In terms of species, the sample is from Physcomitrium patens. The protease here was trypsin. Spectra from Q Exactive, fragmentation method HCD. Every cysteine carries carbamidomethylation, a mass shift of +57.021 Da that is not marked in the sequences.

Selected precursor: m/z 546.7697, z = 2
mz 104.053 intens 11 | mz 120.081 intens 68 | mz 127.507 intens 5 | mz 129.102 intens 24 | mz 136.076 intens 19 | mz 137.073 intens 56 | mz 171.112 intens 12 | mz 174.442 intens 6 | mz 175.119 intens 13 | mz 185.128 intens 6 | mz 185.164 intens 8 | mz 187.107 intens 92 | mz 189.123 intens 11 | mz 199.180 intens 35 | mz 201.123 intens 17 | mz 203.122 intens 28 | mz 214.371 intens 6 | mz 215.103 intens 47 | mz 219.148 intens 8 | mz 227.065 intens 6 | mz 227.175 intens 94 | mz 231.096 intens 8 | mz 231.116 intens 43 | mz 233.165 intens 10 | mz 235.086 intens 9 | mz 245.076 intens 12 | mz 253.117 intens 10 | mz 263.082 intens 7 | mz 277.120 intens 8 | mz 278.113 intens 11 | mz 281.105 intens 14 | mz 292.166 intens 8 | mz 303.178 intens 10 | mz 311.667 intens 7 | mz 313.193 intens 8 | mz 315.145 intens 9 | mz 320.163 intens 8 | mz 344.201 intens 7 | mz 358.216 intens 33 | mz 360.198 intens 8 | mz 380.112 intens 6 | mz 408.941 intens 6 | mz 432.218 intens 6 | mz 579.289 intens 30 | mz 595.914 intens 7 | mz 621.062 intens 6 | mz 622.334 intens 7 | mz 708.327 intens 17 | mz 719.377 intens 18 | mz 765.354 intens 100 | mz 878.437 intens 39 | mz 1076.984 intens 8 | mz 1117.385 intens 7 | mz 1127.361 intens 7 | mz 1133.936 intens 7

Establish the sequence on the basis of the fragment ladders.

Charge 2+ and m/z 546.7697 put the neutral mass of the precursor at 1091.525 Da.

For the y series, read from the C-terminus and start from water plus a proton (19.018):
y1 175.119: +156.101 = R
y2 303.178: +128.059 = Q
y3 432.218: +129.040 = E
y4 579.289: +147.071 = F
y5 708.327: +129.038 = E
y6 765.354: +57.027 = G
y7 878.437: +113.083 = L/I
Gap between the last y ion and the whole peptide (MH+): 214.10 = a gap (could be D + V, in either order)

What the steps support is <gap 214.10>LGEFEQR; they leave the rest open. L stands for leucine or isoleucine, which have the same mass.

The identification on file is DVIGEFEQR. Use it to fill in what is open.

DV accounts for the 214.10 gap (calc. 214.095).
The whole peptide comes to 1091.525 Da, against 1091.525 measured.

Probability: 0.99
Assignments: 120.081 -> Imm-F | 175.119 -> y1 | 187.107 -> a2 | 215.103 -> b2 | 303.178 -> y2 | 432.218 -> y3 | 579.289 -> y4 | 708.327 -> y5 | 765.354 -> y6 | 878.437 -> y7